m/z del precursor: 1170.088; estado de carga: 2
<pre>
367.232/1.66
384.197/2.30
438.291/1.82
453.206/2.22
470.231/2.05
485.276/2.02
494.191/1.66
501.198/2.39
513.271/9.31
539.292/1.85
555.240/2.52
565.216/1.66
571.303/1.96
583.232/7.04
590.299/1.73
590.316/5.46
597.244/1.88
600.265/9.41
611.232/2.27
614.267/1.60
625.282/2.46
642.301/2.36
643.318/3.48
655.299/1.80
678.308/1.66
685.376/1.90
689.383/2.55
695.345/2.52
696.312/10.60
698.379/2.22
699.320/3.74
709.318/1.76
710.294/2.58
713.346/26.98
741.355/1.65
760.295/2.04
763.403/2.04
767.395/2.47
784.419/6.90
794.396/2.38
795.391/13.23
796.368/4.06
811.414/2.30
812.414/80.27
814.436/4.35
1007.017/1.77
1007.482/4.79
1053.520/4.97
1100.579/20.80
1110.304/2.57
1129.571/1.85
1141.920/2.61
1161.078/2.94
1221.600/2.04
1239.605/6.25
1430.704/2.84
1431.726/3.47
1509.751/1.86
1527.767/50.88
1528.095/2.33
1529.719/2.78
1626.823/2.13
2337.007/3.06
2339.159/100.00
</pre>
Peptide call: IVNGEEAVPGSWPWQVSLQDK (0.90)
Mods: none
Chemical formula: C106H159N27O33
Theoretical neutral mass: 2338.1594 Da
Intensity explained: 77%
Bond coverage: 9 of 20
Protein match: Chymotrypsinogen A (P00766)
Taxon: Bos taurus
Precursor neutral mass: 2338.161 Da
Residues the ladder does not order: I1-E5, G10-S11, P13-Q15, S17-K21
Explained peaks:
* 485.276 = y4-H2O
* 513.271 = b5
* 590.316 = y5
* 625.282 = b6-NH3
* 642.301 = b6
* 689.383 = y6
* 695.345 = b7-H2O
* 696.312 = b7-NH3
* 713.346 = b7
* 784.419 = a8
* 794.396 = b8-H2O
* 795.391 = b8-NH3
* 812.414 = b8
* 1053.520 = b11
* 1100.579 = y9
* 1161.078 = precursor-H2O^2
* 1221.600 = b12-H2O
* 1239.605 = b12
* 1430.704 = y12
* 1509.751 = y13-H2O
* 1527.767 = y13
* 1626.823 = y14
* 2339.159 = precursor

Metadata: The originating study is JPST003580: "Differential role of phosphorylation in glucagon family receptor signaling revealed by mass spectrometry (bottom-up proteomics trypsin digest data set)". This one is from Homo sapiens. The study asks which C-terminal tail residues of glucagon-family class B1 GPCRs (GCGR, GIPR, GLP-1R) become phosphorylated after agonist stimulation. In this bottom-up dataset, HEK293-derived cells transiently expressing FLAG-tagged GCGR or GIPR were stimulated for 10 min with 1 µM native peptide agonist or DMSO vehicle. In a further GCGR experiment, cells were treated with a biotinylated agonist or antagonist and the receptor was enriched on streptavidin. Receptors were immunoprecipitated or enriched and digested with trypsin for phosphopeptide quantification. Recorded for this sample: strain: FreeStyle 293-F; material: cells; treatment: glucagon (1-29); dose: 1 µM; time: 10 min. Protease for the digest: trypsin.